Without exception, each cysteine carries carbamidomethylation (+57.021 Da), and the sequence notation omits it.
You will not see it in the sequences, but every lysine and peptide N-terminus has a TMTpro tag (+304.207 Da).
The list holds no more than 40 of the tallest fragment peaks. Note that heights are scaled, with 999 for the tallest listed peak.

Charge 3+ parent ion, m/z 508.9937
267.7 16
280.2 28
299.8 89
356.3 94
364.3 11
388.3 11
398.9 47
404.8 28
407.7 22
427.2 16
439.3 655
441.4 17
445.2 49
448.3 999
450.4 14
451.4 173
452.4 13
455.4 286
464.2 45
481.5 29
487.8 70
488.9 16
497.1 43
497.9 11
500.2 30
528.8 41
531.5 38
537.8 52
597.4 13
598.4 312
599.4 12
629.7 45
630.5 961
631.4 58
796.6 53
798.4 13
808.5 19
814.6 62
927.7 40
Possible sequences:
1) LLVPSLM(ox)K, probability 99%
Mods: oxidation on M7 | Calculated mass: 1523.9606 Da | Precursor error: -0.9 ppm | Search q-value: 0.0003 | Observed mass: 1523.959 Da
Assignments:
y2++ 299.8
y3++ 356.3
b5-H2O++ 398.9
b5++ 407.7
y5-H2O++ 439.3
y5++ 448.3
y1 451.4
y1 13C 452.4
b6-H2O++ 455.4
b7-H2O++ 528.8
b2 531.5
b7++ 537.8
y2 598.4
y2 13C 599.4
b3 630.5
b3 13C 631.4
b5-H2O 796.6
b5 814.6
b6 927.7

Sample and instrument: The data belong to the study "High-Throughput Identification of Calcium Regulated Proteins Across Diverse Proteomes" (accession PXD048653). The sample under study is from Homo sapiens. Experimental condition: strain: HEK293T; material: cell lysate, soluble fraction after heating; treatment: thermal gradient 42-62 °C (PISA); fraction: 2. Cleaved with trypsin. Acquired on Orbitrap Eclipse with CID. Fragment tolerance: 0.5 m/z.